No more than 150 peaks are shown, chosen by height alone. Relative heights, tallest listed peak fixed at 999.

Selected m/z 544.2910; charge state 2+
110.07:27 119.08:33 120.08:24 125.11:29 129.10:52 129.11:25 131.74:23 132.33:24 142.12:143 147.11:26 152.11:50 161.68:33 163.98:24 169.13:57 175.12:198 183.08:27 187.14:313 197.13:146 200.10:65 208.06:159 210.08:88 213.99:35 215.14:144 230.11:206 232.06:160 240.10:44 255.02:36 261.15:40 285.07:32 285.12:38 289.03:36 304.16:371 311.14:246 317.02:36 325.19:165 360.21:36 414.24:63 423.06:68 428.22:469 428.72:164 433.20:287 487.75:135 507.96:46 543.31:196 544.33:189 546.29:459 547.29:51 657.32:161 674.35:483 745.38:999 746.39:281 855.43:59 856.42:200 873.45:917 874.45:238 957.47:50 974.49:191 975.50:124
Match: LTQAQLEER 99%
Intensity explained: 77%
Bonds covered: 8 of 8
Protein: Caveolae-associated protein 1 (CAVIN1, Q6NZI2)
Position in protein: 70-78
Neutral mass: 1086.567 Da
Stretches of unproven order: none
Annotation: immonium R = 129.11 | y1+ = 175.12 | a2+ = 187.14 | b2-H2O+ = 197.13 | int QA = 200.10 | b2+ = 215.14 | int TQ = 230.11 | y2+ = 304.16 | b3-H2O+ = 325.19 | b4+ = 414.24 | y7-H2O++ = 428.22 | y7-H2O++ iso1 = 428.72 | y3+ = 433.20 | y8++ = 487.75 | y4+ = 546.29 | y4+ iso1 = 547.29 | y5-NH3+ = 657.32 | y5+ = 674.35 | y6+ = 745.38 | y6+ iso1 = 746.39 | y7-H2O+ = 855.43 | y7-NH3+ = 856.42 | y7+ = 873.45 | y7+ iso1 = 874.45 | y8+ = 974.49 | y8+ iso1 = 975.50

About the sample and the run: Sampled organism(s): Homo sapiens. Fragmented by HCD.